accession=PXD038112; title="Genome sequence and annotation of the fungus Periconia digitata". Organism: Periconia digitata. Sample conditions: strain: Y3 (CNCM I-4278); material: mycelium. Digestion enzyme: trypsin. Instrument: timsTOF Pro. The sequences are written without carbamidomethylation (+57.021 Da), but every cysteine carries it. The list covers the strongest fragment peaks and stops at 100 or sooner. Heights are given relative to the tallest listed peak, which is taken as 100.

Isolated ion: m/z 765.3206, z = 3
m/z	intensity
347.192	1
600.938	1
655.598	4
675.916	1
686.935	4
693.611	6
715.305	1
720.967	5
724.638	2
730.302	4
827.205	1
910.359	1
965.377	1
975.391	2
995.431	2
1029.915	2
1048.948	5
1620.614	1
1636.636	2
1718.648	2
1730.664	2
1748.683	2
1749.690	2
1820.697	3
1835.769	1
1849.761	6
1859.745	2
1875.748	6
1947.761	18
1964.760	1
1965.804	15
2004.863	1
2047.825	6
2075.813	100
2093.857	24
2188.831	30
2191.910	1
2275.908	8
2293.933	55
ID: AEGADGGANAEEHHENETQQIS
How sure: 30%
Runners-up: none
Matched peaks: y3 347.19 | b18++ 910.36 | b19-H2O++ 965.38 | b17 1718.65 | b19 1947.76 | y18 1965.80 | a20 2047.83 | b20 2075.81 | y20 2093.86 | precursor 2293.93